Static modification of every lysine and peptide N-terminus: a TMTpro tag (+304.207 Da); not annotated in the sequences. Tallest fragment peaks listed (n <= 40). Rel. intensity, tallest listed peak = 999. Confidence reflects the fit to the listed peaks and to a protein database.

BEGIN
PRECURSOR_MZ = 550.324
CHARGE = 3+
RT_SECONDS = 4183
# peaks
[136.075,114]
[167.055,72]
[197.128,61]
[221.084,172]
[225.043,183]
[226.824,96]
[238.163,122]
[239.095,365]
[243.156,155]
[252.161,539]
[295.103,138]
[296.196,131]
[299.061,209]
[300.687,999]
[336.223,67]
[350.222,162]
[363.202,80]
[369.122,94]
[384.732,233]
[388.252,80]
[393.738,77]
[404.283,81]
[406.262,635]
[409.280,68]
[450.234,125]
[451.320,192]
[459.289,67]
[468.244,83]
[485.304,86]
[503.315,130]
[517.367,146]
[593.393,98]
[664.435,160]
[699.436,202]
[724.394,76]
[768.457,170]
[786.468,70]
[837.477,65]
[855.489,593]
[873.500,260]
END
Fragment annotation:
Imm-Y	136.075
b1	404.283
y1	451.320
b2	517.367
b3	664.435
Putative IDs:
  VLFYNQEK | 0.90
Formula: C65[13C]14H123N13[15N]4O20; Calculated monoisotopic mass: 1647.9481 Da; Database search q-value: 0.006; Species: Bdellovibrio bacteriovorus; Measured neutral mass: 1647.950 Da; Residues whose order the peaks leave open: Y4-E7

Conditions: The analysed material came from Bdellovibrio bacteriovorus HD100. Sample details: strain: HD100 and K-12 MG1655; material: cell pellet; genotype: wild type; medium: Ca/HEPES buffer. Enzymatic digestion was performed using trypsin. Spectra from Orbitrap Fusion Lumos.